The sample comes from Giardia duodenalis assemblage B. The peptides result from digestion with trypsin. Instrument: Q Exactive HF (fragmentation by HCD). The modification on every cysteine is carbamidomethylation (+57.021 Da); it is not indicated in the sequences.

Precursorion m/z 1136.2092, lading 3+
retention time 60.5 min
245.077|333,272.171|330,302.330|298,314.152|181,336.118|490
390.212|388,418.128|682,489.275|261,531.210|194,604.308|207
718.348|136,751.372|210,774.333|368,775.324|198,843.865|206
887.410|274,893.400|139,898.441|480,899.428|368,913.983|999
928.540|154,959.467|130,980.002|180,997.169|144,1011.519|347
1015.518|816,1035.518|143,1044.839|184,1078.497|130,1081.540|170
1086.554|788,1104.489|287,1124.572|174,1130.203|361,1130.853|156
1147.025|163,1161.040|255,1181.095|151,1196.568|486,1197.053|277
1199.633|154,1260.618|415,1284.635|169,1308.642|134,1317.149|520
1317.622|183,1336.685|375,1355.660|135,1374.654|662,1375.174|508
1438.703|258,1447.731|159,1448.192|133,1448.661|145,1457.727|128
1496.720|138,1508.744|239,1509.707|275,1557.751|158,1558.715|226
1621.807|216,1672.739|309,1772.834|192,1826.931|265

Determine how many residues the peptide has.
30 amino acid residues.

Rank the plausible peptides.
[+42.0106]-MEDLKDICAQAMHTVLGDHIAPLSAQEGWK (confidence 99%)

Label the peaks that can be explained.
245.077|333 int ED,272.171|330 n/a,302.330|298 n/a,314.152|181 n/a,336.118|490 n/a
390.212|388 y3+,418.128|682 b3+,489.275|261 n/a,531.210|194 b4+,604.308|207 n/a
718.348|136 y6+,751.372|210 n/a,774.333|368 b6+,775.324|198 n/a,843.865|206 b14++
887.410|274 b7+,893.400|139 b15++,898.441|480 n/a,899.428|368 n/a,913.983|999 n/a
928.540|154 n/a,959.467|130 n/a,980.002|180 y18++,997.169|144 y27+++,1011.519|347 n/a
1015.518|816 y9+,1035.518|143 n/a,1044.839|184 n/a,1078.497|130 n/a,1081.540|170 n/a
1086.554|788 y10+,1104.489|287 b19++,1124.572|174 n/a,1130.203|361 parent-H2O+++,1130.853|156 n/a
1147.025|163 n/a,1161.040|255 b20++,1181.095|151 n/a,1196.568|486 b21++,1197.053|277 n/a
1199.633|154 y11+,1260.618|415 y23++,1284.635|169 n/a,1308.642|134 y24-NH3++,1317.149|520 y24++
1317.622|183 n/a,1336.685|375 y12+,1355.660|135 n/a,1374.654|662 y25++,1375.174|508 n/a
1438.703|258 y26++,1447.731|159 n/a,1448.192|133 n/a,1448.661|145 n/a,1457.727|128 n/a
1496.720|138 n/a,1508.744|239 y14+,1509.707|275 n/a,1557.751|158 n/a,1558.715|226 n/a
1621.807|216 y15+,1672.739|309 n/a,1772.834|192 n/a,1826.931|265 n/a